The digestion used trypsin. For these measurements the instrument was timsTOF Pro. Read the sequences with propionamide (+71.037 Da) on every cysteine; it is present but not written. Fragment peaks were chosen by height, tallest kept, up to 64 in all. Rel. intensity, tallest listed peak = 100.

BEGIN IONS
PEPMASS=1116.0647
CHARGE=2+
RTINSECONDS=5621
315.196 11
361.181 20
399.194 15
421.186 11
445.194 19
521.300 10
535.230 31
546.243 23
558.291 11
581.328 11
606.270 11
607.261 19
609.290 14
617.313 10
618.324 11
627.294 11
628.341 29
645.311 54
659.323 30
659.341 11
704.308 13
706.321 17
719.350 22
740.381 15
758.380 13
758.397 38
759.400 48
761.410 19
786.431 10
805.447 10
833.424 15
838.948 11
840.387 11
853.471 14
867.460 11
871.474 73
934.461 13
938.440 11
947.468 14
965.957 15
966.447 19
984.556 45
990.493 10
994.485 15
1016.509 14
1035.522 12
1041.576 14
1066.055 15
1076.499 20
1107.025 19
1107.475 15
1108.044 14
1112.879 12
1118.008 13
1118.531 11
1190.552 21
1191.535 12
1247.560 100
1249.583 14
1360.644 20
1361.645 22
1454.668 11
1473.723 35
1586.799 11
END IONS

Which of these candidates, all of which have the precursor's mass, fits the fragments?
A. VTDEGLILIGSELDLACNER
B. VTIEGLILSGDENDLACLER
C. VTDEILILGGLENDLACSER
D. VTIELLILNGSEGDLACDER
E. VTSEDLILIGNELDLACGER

E (VTSEDLILIGNELDLACGER). For the b and y ions, the match counts are 1 for A, 0 for B, 2 for C, 0 for D and 16 for E.

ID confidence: 0.99
Identified fragments: 1247.560 [y11+]; 871.474 [b8+]; 645.311 [b6+]; 984.556 [b9+]; 758.397 [b7+]; 1473.723 [y13+]; 535.230 [y4+]; 719.350 [y6+]; 1361.645 [y12+ iso1]; 1190.552 [y10+]; 361.181 [y3+]; 1076.499 [y9+]; 1360.644 [y12+]; 445.194 [int(SEDL)]; 740.381 [b7-H2O+]; 399.194 [b4-H2O+]; 947.468 [y8+]; 1041.576 [b10+]; 853.471 [b8-H2O+]; 627.294 [b6-H2O+]; 606.270 [y5+]; 1586.799 [y14+]; 617.313 [a6+]